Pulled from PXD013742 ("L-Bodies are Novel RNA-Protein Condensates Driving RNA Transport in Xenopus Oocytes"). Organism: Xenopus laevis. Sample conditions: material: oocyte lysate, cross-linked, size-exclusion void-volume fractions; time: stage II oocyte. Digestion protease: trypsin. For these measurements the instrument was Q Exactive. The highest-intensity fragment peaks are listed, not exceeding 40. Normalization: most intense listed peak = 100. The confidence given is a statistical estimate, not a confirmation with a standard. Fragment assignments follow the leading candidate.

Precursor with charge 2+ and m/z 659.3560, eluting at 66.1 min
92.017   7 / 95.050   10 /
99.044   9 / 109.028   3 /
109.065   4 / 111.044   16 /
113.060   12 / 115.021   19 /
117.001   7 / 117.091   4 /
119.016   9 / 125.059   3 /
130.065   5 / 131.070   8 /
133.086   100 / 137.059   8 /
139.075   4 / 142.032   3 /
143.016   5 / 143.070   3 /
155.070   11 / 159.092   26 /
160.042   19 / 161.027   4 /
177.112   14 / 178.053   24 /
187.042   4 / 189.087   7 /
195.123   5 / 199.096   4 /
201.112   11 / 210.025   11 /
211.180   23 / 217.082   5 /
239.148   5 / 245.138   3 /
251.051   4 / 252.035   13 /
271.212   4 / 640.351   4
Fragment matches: 159.092 is imm. W, 189.087 is a2, 217.082 is b2
Putative peptide: SEWSGLLADLVK
P(correct): 0.60
Other candidates: none
Precursor neutral mass: 1316.697 Da